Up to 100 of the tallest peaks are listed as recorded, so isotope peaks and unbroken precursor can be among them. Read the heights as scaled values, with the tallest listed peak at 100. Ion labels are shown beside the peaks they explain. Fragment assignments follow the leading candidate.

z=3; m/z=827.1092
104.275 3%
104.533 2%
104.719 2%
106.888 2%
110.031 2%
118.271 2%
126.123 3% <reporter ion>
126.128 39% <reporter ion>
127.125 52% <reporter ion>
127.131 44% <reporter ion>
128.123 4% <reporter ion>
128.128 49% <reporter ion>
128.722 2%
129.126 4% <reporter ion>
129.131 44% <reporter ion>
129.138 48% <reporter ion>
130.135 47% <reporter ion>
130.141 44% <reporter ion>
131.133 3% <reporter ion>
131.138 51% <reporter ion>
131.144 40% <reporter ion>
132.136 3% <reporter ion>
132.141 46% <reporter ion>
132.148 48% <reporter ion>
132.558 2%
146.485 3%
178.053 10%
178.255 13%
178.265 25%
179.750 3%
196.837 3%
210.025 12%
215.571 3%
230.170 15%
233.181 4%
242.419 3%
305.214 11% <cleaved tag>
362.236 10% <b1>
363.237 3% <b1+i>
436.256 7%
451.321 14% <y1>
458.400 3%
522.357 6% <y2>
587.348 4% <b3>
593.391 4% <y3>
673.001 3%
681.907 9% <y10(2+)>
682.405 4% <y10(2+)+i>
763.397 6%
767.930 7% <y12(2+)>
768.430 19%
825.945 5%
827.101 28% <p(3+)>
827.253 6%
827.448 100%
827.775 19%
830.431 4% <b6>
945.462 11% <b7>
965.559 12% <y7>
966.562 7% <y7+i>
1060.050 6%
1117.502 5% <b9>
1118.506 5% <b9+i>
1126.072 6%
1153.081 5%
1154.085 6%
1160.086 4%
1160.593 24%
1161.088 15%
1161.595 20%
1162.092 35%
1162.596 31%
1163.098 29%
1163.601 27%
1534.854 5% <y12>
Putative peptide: [TMTpro]-GPQGGEDGDRLQPSSTAAK[TMTpro]
How sure: 99%
Mods: a TMTpro tag on the N-terminus and a TMTpro tag on K19; Elemental formula: C91[13C]14H173N27[15N]4O37; Theoretical neutral mass: 2478.2960 Da; Bond coverage: 9 of 18

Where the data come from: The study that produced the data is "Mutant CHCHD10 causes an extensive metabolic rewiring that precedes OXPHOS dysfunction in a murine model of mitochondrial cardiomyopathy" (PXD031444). Sample species: Mus musculus. Recorded for this sample: material: heart. Enzyme used for proteolysis: trypsin. Acquired on Orbitrap Fusion Lumos with HCD.